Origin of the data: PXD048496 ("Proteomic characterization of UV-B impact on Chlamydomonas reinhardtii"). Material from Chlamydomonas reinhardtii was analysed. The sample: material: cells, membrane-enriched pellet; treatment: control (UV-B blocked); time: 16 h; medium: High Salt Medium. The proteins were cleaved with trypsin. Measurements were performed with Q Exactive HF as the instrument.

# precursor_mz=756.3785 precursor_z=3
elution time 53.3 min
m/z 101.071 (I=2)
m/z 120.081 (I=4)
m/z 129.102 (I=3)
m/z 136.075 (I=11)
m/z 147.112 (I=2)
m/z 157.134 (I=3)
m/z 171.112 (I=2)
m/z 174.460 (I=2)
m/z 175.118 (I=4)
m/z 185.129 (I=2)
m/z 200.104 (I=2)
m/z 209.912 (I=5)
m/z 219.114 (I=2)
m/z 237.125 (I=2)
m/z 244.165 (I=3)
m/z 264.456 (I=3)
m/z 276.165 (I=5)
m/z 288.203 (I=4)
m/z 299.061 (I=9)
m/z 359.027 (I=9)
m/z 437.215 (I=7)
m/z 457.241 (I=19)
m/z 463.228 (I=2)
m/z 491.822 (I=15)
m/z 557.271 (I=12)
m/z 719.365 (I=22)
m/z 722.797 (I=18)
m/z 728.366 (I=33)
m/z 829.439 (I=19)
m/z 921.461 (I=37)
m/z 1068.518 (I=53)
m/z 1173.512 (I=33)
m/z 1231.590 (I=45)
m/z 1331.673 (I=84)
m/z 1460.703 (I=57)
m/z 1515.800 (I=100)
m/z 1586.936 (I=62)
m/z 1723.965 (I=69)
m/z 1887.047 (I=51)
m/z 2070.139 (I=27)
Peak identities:
175.12  y(1) +R
276.17  y(2) +T
719.37  y(6)
921.46  y(8) +TT
1068.52  y(9) +F
1231.59  y(10) +Y
1460.70  y(12) +QT
101.07  Q immonium
120.08  F immonium
136.08  Y immonium
Ranked matches:
#1 ATYSTLGLQTYFTTGEKETR	high, 90%
PTMs: none | Formula: C100H155N25O35 | Theoretical neutral mass: 2266.1117 Da | Explained intensity: 28% | Cleavages seen: 7 of 19 | Source protein: Obg-like ATPase 1 (CHLRE_13g562150v5, A0A2K3CYZ7) | Residues: 312-331 | Observed mass: 2266.114 Da | Residues whose order the peaks leave open: A1-L8, Q9-T10, G15-E18